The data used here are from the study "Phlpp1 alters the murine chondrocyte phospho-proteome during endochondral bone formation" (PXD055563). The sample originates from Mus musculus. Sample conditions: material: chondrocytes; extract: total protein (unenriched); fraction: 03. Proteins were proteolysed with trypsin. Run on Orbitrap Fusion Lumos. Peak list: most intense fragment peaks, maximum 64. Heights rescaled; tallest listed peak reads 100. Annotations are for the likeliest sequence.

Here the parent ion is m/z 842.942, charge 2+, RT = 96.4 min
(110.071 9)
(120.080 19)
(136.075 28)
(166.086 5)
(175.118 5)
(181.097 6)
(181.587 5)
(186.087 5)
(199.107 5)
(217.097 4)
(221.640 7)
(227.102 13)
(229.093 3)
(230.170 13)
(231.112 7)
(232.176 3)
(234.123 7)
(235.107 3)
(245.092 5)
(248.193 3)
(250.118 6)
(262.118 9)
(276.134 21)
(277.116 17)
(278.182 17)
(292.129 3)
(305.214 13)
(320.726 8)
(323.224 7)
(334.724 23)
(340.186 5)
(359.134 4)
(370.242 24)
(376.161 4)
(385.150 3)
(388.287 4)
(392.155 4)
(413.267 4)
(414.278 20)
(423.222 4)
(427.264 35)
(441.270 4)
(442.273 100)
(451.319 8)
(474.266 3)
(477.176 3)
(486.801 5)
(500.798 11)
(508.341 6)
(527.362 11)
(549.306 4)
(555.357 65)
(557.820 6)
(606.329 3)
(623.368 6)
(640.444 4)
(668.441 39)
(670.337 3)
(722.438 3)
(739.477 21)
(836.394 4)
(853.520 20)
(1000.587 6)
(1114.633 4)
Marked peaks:
166.09: y1 +F
442.27: b1 +(tmtpro)-H
555.36: b2 +I
668.44: b3 +L
739.48: b4 +A
853.52: b5 +N
427.26: b5^2
1000.59: b6 +F
500.80: b6^2
1114.63: b7 +N
557.82: b7^2
276.13: y2-H2O
277.12: y2-NH3
549.31: b7-NH3^2
606.33: b8-NH3^2
414.28: a1
527.36: a2
640.44: a3
186.09: int. AN
229.09: int. NN
234.12: int. NF-CO
262.12: int. NF
292.13: int. YQ
376.16: int. NFN
392.16: int. NNY
110.07: Imm-H
120.08: Imm-F
136.08: Imm-Y
305.21: whole tag
Rank 1: (tmtpro)-HILANFNNYQF, confident, 99%
Matched intensity: 68%; Source protein: Translationally-controlled tumor protein (Tpt1, P63028); Position in protein: 124-134; Measured neutral mass: 1683.869 Da